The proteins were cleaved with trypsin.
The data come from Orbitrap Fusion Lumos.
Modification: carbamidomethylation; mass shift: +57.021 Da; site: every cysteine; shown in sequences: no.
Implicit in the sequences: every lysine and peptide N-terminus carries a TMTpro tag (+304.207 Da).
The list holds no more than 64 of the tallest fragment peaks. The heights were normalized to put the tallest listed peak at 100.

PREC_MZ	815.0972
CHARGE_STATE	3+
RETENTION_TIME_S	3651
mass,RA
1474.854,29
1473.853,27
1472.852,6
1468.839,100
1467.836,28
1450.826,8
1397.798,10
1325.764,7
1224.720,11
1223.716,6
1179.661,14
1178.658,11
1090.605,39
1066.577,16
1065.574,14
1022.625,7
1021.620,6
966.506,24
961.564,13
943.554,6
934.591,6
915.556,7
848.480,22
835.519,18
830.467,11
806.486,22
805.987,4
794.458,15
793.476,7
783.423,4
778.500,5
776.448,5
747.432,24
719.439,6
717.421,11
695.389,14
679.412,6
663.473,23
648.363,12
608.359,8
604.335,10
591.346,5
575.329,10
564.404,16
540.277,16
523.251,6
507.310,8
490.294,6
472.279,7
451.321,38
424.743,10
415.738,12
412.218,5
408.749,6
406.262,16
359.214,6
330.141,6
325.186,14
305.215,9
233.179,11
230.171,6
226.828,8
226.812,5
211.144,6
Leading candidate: NANLVVVM(+15.99)GGNAAEAHPVGFR
Certainty: probable, 90%
Modified residues: oxidation on M8
Calculated monoisotopic mass: 2442.2763 Da
Backbone bonds with an ion: 6 of 20
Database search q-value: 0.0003
Measured neutral mass: 2442.270 Da
What each peak is: [(305.215, "whole tag"), (472.279, "b2-H2O"), (490.294, "b2"), (575.329, "y5"), (604.335, "b3"), (717.421, "b4"), (783.423, "y7"), (915.556, "b6")]
Likely interfering peptide: TTTSVGDVLK (2+, m/z 814.99): y1 451.321, b2 507.310, y2 564.404, b3 608.359, y3 663.473, b4 695.389, y4 778.500, b5 794.458, y5 835.519, y6 934.591, b7 966.506, y7 1021.620, b8 1065.574, b9 1178.658, y9 1223.716